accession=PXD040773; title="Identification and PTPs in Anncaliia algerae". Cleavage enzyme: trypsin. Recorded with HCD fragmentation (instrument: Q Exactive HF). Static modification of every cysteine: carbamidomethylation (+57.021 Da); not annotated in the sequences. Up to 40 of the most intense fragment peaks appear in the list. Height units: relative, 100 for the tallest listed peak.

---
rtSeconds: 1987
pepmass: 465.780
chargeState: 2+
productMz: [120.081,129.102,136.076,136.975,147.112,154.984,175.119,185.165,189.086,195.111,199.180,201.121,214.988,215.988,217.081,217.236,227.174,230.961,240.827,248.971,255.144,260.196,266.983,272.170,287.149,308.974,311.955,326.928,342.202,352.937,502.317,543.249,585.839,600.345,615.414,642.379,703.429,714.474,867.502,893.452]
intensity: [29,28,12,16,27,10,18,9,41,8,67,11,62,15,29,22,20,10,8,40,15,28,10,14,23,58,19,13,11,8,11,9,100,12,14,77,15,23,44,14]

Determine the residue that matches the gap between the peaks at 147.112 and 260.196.
Gap: 113.084 | Match: leucine or isoleucine (L/I) | Residue mass: 113.084

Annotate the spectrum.
y1 +K (147.112), y2 +L (260.196), y4 +EI (502.317), y6 +VI (714.474), b2 +SE (217.081), y1-H2O (129.102), a2 (189.086)

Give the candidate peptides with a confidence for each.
{"SEVIEILK": "98%"}

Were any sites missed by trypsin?
The peptide contains none.

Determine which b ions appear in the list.
b2.